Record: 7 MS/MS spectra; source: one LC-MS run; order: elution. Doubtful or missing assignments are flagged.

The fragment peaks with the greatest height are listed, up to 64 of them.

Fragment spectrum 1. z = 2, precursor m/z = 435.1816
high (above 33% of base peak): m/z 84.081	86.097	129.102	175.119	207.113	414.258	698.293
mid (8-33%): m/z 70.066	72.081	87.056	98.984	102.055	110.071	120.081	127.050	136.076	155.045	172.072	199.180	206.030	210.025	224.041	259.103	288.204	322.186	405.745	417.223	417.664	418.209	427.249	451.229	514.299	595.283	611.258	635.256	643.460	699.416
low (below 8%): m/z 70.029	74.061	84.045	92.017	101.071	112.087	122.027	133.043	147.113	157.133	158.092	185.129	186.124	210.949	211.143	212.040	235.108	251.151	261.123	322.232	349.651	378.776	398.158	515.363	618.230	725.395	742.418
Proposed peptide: GNSC[+57.0215]EFR
How sure: very high, 98%
Could also be: none
Calculated mass: 868.3498 Da | Taxon: Homo sapiens | Order not fixed by the main ion series: G1-N2
Identified fragments:
ion	m/z
y1	175.12
y2	322.19
y3	451.23
y4	611.26
y5	698.29
y5++	349.65
b2	172.07
b3	259.10
y1-NH3	158.09
y6-NH3++	398.16
b2-NH3	155.05
Imm-E-H2O	84.05
Imm-N	87.06
Imm-E	102.06
Imm-R-NH3	112.09
Imm-F	120.08
Imm-C(cam)	133.04

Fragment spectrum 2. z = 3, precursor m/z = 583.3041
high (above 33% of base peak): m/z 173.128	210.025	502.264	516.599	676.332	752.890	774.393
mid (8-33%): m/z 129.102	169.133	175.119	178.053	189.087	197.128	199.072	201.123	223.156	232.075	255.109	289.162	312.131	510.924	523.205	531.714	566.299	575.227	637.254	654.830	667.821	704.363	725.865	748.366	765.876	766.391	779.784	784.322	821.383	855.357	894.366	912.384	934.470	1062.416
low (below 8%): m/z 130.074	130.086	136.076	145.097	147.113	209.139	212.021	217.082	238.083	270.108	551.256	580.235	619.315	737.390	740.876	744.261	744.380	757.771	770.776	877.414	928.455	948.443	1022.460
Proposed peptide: SIPVNEENKK[+43.0058]EYVR
How sure: moderate, 80%
Could also be: SIPVNEENK[+43.0058]KEYVR [very low, 5%]
Too few site-determining ions to place the modification firmly.
Taxon: Homo sapiens
Identified fragments for the leading candidate:
ion	m/z
y1	175.12
y5	737.39
y9++	619.32
y10++	676.33
y11++	725.87
y12++	774.39
y12+++	516.60
b2	201.12
y10-NH3++	667.82
y12-NH3++	765.88
a2	173.13
Imm-Y	136.08

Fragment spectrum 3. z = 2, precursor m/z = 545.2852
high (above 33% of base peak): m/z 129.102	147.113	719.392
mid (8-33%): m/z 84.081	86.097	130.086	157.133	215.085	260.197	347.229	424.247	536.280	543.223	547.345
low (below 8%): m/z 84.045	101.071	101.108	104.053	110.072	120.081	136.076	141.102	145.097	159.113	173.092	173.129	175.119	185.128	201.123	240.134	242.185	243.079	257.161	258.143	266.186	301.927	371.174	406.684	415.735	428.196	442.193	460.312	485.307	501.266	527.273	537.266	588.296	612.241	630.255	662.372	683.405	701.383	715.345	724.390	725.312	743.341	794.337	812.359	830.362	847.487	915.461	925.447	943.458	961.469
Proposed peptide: C[+39.9949]VKGDSLSLK
How sure: moderate, 75%
Could also be: something unlisted [very low, 25%]
Identified fragments:
ion	m/z
y1	147.11
y2	260.20
y3	347.23
y4	460.31
y5	547.35
y6	662.37
y7	719.39
y8	847.49
y8++	424.25
b2	243.08
b3	371.17
b4	428.20
b5	543.22
b6	630.26
b7	743.34
b8	830.36
b9	943.46
y1-H2O	129.10
y1-NH3	130.09
y2-H2O	242.19
y7-H2O	701.38
y8-NH3++	415.74
b6-H2O	612.24
b8-H2O	812.36
b8-H2O++	406.68
b9-H2O	925.45
a2	215.09
a7	715.35
a9	915.46
precursor-H2O++	536.28
SL-CO internal	173.13
SL internal	201.12
Imm-K-NH3	84.08
Imm-L/I	86.10
Imm-K	101.11

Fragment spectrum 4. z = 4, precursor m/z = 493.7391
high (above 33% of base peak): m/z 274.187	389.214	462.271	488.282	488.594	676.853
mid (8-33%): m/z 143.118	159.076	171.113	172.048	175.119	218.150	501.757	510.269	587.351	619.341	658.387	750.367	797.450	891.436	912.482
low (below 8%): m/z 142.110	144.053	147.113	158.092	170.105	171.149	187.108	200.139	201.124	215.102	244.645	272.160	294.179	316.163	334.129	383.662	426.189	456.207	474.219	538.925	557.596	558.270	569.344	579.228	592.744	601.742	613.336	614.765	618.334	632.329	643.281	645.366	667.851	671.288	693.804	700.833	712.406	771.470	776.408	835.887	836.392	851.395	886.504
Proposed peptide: TGISDVFAKNDLAVVDVR plus an iron(III) ion in place of three protons (+52.911 Da), site not determined
How sure: high, 90%
Could also be: none
Taxon: Homo sapiens
Identified fragments:
ion	m/z
y1	175.12
y2	274.19
y3	389.21
y4	488.28
y4++	244.65
y5	587.35
y5++	294.18
y6	658.39
y7	771.47
b2	159.08
b3	272.16
b5	474.22
y1-NH3	158.09
y5-H2O	569.34
b5-H2O	456.21
GI-CO internal	143.12
GI internal	171.11
DV-CO internal	187.11
AK internal	200.14
IS internal	201.12
DV internal	215.10

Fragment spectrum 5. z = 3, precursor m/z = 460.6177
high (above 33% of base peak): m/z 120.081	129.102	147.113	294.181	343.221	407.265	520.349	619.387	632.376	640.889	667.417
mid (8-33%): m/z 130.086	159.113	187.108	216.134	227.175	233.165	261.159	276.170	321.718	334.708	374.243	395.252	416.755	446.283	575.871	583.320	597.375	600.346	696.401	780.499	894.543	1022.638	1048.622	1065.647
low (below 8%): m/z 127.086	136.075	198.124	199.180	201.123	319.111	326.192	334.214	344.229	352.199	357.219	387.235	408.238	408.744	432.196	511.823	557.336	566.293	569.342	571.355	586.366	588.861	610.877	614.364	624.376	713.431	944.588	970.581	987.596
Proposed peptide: VSK[+43.0058]KNIFLLFK
How sure: moderate, 70%
Could also be: [+43.0058]-VSKKNIFLLFK [very low, 10%]; VSKK[+43.0058]NIFLLFK [very low, 5%]
Too few site-determining ions to place the modification firmly.
Taxon: Homo sapiens
Identified fragments for the leading candidate:
ion	m/z
y1	147.11
y2	294.18
y3	407.27
y4	520.35
y5	667.42
y5++	334.21
y6	780.50
y7	894.54
y8	1022.64
y8++	511.82
y9++	597.38
y10++	640.89
b2	187.11
b5	600.35
b6	713.43
b6++	357.22
y1-H2O	129.10
y1-NH3	130.09
y2-H2O	276.17
y9-NH3++	588.86
y10-NH3++	632.38
b5-NH3	583.32
b6-NH3	696.40
a2	159.11
LL-CO internal	199.18
LL internal	227.18
IF-CO internal	233.17
IF internal	261.16
IFL internal	374.24
SK[+43.0058]K internal	387.24
Imm-F	120.08

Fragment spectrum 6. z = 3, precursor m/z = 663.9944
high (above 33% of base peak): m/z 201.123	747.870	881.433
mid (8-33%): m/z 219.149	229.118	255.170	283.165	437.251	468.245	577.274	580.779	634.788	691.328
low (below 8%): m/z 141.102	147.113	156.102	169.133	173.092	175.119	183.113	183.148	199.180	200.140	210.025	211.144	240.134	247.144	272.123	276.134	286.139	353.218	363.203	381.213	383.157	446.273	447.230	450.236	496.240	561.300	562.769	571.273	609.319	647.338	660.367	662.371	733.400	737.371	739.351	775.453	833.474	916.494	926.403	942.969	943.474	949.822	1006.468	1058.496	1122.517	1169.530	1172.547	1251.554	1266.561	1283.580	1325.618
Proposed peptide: DIN[-17.0265]AVLIDMERQGDVYR
How sure: moderate, 70%
Could also be: something unlisted [very low, 30%]
Identified fragments:
ion	m/z
y1	175.12
y3	437.25
y7++	447.23
y9++	577.27
y10++	634.79
y11++	691.33
y12++	747.87
y15++	881.43
b2	229.12
b5	496.24
b6	609.32
y12-NH3++	739.35
a2	201.12
a5	468.25
GDV internal	272.12
IN[-17.0265]AV internal	381.21

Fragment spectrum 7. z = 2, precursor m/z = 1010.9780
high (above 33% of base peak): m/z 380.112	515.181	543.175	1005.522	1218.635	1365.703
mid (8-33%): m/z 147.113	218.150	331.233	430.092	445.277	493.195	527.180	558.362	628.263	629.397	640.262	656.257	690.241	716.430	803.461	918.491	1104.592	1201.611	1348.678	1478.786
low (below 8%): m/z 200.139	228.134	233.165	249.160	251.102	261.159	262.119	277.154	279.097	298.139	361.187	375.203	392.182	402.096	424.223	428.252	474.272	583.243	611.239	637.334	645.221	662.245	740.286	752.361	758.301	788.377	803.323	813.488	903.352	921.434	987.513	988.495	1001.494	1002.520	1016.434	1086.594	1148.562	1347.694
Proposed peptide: IC[+47.9847]DYLFNVSDSSALNLAK
How sure: high, 85%
Could also be: something unlisted [very low, 15%]
Calculated mass: 2019.9459 Da | Taxon: Homo sapiens | Order not fixed by the main ion series: I1-D3
Identified fragments:
ion	m/z
y1	147.11
y2	218.15
y3	331.23
y4	445.28
y5	558.36
y6	629.40
y7	716.43
y8	803.46
y9	918.49
y10	1005.52
y11	1104.59
y12	1218.64
y13	1365.70
y14	1478.79
b3	380.11
b4	543.18
b5	656.26
b6	803.32
b8	1016.43
y2-H2O	200.14
y4-NH3	428.25
y10-H2O	987.51
y10-NH3	988.50
y12-NH3	1201.61
y13-H2O	1347.69
y13-NH3	1348.68
a4	515.18
a5	628.26
LN internal	228.13
LF-CO internal	233.17
YL-CO internal	249.16
DY-CO internal	251.10
LF internal	261.16
FN internal	262.12
YL internal	277.15
DY internal	279.10
FNV internal	361.19
LFN internal	375.20
DYL internal	392.18
YLF internal	424.22
C[+47.9847]DY internal	430.09
LFNV internal	474.27

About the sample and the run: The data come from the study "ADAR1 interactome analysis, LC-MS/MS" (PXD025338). Taxon: Homo sapiens. Sample details: strain: HEK-293T; material: cells. Digest: trypsin. Fragmentation by HCD; spectra measured on Q Exactive.